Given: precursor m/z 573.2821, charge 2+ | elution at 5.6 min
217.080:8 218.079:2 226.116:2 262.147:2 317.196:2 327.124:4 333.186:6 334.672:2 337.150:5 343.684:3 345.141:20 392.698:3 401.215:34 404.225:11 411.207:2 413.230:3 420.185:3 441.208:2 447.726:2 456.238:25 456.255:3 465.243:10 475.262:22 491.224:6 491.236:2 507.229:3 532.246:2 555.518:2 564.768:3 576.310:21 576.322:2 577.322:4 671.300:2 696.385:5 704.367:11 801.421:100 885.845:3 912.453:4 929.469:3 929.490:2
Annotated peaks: y2 +RS at 262.147 | y3 +A at 333.186 | y4 +A at 404.225 | y5 +A at 475.262 | y6 +T at 576.310 | y7 +Q at 704.367 | y8 +P at 801.421 | y8++ at 401.215 | y9++ +Q at 465.243 | b2 +SE at 217.080 | b3 +Q at 345.141 | b6 +PQT at 671.300 | y7-H2O++ at 343.684 | y8-NH3++ at 392.698 | y9-NH3 at 912.453 | y9-H2O++ at 456.238 | prec-NH3++ at 564.768 | int(QP) at 226.116
Likeliest peptide: SEQPQTAAARS
Reliability: 99%
Alternatives: none close
Elemental formula: C45H76N16O19
Matched intensity: 81%
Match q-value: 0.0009
Protein match: V-type proton ATPase subunit H (Atp6v1h, Q8BVE3)
Measured neutral mass: 1144.550 Da
Order taken from the database: S1-E2, R10-S11

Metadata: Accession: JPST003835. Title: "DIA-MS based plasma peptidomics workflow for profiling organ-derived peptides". The sample was taken from Mus musculus. Sample details: material: kidney; extract: endogenous peptide extract. Prep note: protease digestion skipped. Data were collected on timsTOF HT.